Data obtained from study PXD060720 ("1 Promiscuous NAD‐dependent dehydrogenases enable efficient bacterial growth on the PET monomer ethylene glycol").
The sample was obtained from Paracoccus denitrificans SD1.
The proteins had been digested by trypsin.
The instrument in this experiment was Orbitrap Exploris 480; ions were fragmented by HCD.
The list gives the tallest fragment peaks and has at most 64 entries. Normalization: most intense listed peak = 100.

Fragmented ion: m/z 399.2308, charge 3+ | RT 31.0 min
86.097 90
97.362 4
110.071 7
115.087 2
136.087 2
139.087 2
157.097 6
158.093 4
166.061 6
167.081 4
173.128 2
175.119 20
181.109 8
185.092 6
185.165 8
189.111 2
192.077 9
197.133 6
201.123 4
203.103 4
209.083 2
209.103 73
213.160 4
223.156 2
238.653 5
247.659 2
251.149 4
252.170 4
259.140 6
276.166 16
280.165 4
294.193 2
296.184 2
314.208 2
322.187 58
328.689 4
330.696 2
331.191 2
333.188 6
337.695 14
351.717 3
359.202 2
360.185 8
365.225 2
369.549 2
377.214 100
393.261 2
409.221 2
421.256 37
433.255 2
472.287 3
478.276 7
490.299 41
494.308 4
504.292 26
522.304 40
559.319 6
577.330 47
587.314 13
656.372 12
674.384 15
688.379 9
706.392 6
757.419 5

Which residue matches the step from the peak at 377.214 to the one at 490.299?
The residue matching the gap of 113.085 is leucine or isoleucine (L/I), residue mass 113.084.

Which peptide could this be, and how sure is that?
{"AHIVTPSITTR": 0.99}

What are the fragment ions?
86.097 immonium L/I, 110.071 immonium H, 157.097 int PS-CO, 158.093 y1-NH3, 167.081 int PS-H2O, 173.128 int VT-CO, 175.119 y1, 181.109 a2, 185.092 int PS, 185.165 int IV-CO, 189.111 y3 2+, 201.123 int VT, 203.103 int TT, 209.103 b2, 213.160 int IV, 223.156 int HI-CO, 251.149 int HI, 259.140 y2-NH3, 276.166 y2, 280.165 y5-H2O 2+, 294.193 a3, 314.208 int IVT, 322.187 b3, 328.689 y6-H2O 2+, 337.695 y6 2+, 359.202 y3-H2O, 360.185 y3-NH3, 377.214 y3, 393.261 a4, 421.256 b4, 472.287 y4-H2O, 490.299 y4, 494.308 a5, 504.292 b5-H2O, 522.304 b5, 559.319 y5-H2O, 577.330 y5, 656.372 y6-H2O, 674.384 y6, 688.379 b7-H2O, 706.392 b7, 757.419 y7-H2O